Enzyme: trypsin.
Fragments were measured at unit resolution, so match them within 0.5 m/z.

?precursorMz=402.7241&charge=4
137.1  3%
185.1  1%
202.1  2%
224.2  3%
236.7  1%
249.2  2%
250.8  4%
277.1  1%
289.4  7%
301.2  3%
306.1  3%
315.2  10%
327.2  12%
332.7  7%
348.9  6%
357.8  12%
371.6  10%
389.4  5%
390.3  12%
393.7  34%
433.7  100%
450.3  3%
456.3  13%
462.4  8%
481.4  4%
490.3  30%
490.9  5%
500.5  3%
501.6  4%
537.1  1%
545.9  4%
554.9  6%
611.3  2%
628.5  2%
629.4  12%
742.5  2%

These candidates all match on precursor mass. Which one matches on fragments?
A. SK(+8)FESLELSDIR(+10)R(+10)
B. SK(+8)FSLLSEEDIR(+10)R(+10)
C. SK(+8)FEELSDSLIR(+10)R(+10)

C. b and y ion matches: 9 for A, 7 for B and 16 for C.

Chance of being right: 0.99
Ions assigned:
- 224.2: b2
- 250.8: b4 2+
- 289.4: y4 2+
- 315.2: b5 2+
- 371.6: b6 2+ or b3
- 390.3: y6 2+
- 433.7: y7 2+
- 481.4: y8-H2O 2+
- 490.3: y8 2+
- 500.5: b4
- 545.9: y9-H2O 2+
- 554.9: y9 2+
- 629.4: b5
- 742.5: b6